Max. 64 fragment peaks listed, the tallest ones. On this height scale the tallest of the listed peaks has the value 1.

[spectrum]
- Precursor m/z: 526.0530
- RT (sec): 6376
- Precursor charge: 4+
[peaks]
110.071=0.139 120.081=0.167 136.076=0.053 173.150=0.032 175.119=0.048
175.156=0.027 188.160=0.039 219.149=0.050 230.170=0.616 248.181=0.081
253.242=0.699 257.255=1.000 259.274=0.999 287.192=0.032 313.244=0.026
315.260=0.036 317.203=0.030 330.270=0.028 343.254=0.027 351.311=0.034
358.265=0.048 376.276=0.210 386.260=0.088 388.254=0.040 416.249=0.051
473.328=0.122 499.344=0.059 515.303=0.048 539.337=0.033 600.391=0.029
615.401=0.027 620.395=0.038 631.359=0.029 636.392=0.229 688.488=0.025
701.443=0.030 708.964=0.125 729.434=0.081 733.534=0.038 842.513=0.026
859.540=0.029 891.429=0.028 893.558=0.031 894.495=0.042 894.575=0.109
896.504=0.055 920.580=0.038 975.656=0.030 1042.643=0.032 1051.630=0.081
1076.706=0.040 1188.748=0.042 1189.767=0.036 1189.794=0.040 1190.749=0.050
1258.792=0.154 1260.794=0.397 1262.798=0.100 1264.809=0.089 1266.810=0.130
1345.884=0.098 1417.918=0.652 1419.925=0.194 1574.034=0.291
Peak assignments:
y1 +K(+229.16) 376.276
y4 +PAA 615.401
y1-H2O 358.265
Imm-F 120.081
whole tag 230.170
Match: (+229.16)-FDSNTFSTK(+229.16)PAAK(+229.16) (60%); alternatively something unlisted (40%)
Precursor neutral mass: 2100.183 Da
Further peaks fit a co-eluting peptide: (+229.16)-GVLTELK(+229.16)K(+229.16) [z=3] - b2 386.260, b3 499.344, b4 600.391, b5 729.434, y2 733.534, b6 842.513, y4 975.656, y5 1076.706, y6 1189.794

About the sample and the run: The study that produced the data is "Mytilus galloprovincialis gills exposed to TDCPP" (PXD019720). The sample was prepared from Mytilus galloprovincialis. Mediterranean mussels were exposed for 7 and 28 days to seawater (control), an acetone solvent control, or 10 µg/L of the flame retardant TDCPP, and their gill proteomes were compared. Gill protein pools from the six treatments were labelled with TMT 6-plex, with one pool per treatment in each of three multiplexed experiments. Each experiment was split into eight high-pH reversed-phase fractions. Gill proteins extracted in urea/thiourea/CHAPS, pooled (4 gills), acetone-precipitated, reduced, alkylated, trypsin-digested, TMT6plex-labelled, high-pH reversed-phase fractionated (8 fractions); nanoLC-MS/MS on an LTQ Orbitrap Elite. Digested with trypsin. Instrument of acquisition: LTQ Orbitrap Elite.